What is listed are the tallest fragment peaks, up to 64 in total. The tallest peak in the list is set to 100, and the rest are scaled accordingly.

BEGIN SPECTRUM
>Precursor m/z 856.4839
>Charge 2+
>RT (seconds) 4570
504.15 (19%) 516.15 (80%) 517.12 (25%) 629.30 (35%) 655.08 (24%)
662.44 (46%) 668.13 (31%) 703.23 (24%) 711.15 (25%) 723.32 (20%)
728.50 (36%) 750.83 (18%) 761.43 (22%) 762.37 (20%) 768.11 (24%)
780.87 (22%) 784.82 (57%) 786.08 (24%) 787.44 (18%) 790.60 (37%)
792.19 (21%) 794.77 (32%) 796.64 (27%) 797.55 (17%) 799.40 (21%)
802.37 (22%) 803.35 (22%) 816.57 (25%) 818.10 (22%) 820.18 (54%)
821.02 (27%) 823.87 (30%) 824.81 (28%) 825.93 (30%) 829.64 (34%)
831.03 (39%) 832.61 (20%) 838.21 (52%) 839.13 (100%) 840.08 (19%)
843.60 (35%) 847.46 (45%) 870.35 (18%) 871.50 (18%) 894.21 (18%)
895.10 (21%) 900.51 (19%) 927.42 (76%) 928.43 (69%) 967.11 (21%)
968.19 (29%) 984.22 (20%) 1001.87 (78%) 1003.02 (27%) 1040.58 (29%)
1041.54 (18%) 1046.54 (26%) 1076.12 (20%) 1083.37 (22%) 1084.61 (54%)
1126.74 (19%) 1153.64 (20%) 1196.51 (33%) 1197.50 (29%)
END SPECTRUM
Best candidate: ENESVLLGAAVLGAVAAK (very strong)
PTMs: none | Share of listed intensity explained: 23% | Backbone bonds with an ion: 8 of 17 | Precursor neutral mass: 1710.953 Da | Order not shown by the fragments: E1-V5, G13-K18
Ion assignments: 516.15: y(6) | 629.30: y(7) +L | 728.50: y(8) +V | 799.40: y(9) +A | 870.35: y(10) +A | 927.42: y(11) +G | 1040.58: y(12) +L | 1153.64: y(13) +L | 1196.51: b(12) | 847.46: precursor-18^2 | 517.12: y(6)+i | 1041.54: y(12)+i | 1197.50: b(12)+i

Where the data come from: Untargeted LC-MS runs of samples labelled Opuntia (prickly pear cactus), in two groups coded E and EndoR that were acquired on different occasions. Proteins were proteolysed with trypsin. Precursor fragmentation: CID. Expect fragment mass errors of up to 0.5 m/z.